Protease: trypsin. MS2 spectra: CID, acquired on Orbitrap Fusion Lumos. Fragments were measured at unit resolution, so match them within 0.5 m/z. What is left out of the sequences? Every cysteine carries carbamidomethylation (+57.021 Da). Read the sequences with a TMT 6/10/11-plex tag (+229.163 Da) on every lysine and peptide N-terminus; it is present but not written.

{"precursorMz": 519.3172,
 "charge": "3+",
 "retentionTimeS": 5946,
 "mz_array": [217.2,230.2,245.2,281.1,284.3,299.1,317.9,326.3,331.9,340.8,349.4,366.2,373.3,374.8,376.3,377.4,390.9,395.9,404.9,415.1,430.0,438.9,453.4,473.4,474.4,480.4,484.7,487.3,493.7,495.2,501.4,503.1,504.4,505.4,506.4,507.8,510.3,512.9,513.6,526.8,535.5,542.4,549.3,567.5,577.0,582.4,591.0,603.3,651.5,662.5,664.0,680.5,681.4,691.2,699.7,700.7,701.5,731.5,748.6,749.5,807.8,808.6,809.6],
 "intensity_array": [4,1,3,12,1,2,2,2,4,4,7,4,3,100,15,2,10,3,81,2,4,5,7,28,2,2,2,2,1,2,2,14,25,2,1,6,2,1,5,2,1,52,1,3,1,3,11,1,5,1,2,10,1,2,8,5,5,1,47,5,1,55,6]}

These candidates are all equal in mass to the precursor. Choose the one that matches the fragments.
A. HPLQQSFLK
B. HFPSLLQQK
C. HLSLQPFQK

C. The number of matched b and y ions is 4 for A, 8 for B and 18 for C.

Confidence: 0.99
Peak identities:
326.3	y3++
340.8	b4++
374.8	y4++
376.3	y1
377.4	y1 M+1
395.9	b5-H2O++
404.9	b5++
438.9	y5++
453.4	b6++
487.3	y2-NH3
504.4	y2
505.4	y2 M+1
567.5	b3
591.0	b8++
651.5	y3
680.5	b4
681.4	b4 M+1
748.6	y4
749.5	y4 M+1
808.6	b5
809.6	b5 M+1